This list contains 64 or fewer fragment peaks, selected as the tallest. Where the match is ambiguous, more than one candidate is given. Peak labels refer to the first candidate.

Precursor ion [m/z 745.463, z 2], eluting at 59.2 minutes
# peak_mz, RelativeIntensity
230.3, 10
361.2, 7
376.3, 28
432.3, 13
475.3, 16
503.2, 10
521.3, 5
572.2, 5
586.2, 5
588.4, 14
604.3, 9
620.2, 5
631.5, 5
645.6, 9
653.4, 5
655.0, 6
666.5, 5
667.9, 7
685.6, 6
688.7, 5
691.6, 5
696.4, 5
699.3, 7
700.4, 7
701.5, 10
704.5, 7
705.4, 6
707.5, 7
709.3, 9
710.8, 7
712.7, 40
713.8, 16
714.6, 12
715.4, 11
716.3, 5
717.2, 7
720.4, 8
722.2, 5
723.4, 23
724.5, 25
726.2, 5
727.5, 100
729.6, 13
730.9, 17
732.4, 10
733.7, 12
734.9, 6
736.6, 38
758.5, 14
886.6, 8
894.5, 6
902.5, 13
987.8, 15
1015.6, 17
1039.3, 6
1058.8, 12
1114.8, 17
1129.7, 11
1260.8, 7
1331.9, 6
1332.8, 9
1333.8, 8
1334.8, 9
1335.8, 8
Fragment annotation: 376.3 is y1 +K(+229.16), 588.4 is y3 +LV, 758.5 is y4 +K(+42.01), 886.6 is y5 +Q, 987.8 is y6 +T, 1058.8 is y7 +A, 1129.7 is y8 +A, 361.2 is b1 +(+229.16)-M, 432.3 is b2 +A, 503.2 is b3 +A, 604.3 is b4 +T, 732.4 is b5 +Q, 902.5 is b6 +K(+42.01), 1015.6 is b7 +L, 1114.8 is b8 +V, 586.2 is b4-H2O, 704.5 is a5, 475.3 is y2 or a3, 736.6 is prec-H2O^2+
ID: (+229.16)-MAATQK(+42.01)LVK(+229.16) - high, 99%
Modified residues: a TMT 6/10/11-plex tag on the N-terminus, acetylation on K6 and a TMT 6/10/11-plex tag on K9; Chemical formula: C61[13C]8H122N14[15N]2O17S; Theoretical neutral mass: 1488.9104 Da; Intensity explained: 35%; Bonds covered: 8 of 8; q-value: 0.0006; Species: Homo sapiens; Residues the ladder does not order: none

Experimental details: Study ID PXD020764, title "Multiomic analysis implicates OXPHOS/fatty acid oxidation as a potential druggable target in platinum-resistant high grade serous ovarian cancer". organism=Homo sapiens. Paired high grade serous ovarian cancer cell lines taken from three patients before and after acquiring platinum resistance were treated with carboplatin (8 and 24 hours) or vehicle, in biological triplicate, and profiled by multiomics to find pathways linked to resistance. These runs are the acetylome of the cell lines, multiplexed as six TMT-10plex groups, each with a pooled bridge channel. Conditions of this sample: material: cells; health: high grade serous ovarian cancer; extract: acetyl-lysine peptide enrichment (acetylome); multiplexed conditions: cell line pairs (platinum-sensitive and resistant), carboplatin 8 h, 24 h or vehicle, plus bridge channel. Protein cleavage by trypsin. The spectra come from Orbitrap Fusion, and fragmentation was by CID. Fragment tolerance: 0.5 m/z.